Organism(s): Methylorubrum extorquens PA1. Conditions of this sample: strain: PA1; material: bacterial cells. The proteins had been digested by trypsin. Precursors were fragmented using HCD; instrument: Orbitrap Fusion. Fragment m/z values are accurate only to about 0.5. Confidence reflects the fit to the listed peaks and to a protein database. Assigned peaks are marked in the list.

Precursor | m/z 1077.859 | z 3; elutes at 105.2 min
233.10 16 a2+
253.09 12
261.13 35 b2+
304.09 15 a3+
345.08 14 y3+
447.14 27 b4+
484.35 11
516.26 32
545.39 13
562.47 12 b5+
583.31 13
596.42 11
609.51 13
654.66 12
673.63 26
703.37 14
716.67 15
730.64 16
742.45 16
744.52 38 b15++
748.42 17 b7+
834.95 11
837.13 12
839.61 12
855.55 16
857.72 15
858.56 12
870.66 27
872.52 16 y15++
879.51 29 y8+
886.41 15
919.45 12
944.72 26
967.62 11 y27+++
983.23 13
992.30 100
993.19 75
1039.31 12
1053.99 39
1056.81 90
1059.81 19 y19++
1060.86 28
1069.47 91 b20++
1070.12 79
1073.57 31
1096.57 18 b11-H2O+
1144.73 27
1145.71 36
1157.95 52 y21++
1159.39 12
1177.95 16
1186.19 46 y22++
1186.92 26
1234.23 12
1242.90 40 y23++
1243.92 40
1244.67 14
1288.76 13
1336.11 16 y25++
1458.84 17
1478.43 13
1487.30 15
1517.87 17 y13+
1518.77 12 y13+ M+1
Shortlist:
#1 LFADDGEIGPVATDSLIQFFSEPHNDAAVR (0.90)
Chemical formula: C144H215N37O48
Theoretical neutral mass: 3230.5520 Da
Protein: DNA ligase (ligA, A9VWA4)
Residues: 691-720
Species: Methylorubrum extorquens
Order taken from the database: L1-F2, G6-E7, P10-V11, A12-S15, Q18-F20, S21-E22, P23-A27, A28-R30